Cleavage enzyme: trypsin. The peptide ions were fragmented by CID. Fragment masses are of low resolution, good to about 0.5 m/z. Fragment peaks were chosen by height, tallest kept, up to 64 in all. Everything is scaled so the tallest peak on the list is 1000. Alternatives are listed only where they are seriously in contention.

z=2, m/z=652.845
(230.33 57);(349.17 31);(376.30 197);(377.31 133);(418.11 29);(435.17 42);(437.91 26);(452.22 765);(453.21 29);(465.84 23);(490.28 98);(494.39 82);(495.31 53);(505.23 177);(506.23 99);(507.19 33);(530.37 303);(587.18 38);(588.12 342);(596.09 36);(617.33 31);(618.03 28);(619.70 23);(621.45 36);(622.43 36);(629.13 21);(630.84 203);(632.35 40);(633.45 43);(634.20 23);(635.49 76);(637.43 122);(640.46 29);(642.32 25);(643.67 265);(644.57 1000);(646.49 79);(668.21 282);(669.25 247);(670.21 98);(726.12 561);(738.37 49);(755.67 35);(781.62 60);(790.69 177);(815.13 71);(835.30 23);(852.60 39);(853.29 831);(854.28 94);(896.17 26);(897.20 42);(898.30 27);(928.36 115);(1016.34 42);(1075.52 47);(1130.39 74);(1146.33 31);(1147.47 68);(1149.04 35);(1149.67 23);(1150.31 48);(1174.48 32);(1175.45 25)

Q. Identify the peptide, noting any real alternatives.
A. (tmt)-FLFTDYNR (99%)

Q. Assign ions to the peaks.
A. a1 (349.17), y3-NH3 (435.17), y3 (452.22), y3 M+1 (453.21), b2 (490.28), b3 (637.43), precursor-H2O 2+ (643.67), precursor-NH3 2+ (644.57), y5 (668.21), b4 (738.37), y6 (815.13), b5-H2O (835.30), b5 (853.29), b5 M+1 (854.28), y7 (928.36), b6 (1016.34), b7 (1130.39)

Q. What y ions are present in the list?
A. y3, y5, y6 and y7.

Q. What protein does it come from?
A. Kinase D-interacting substrate of 220 kDa (Kidins220, E9Q9B7), residues 597 to 604; number of other genes with the same peptide: 1.

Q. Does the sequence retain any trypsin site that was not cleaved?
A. None.

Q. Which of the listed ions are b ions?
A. b2, b3, b4, b5, b6 and b7.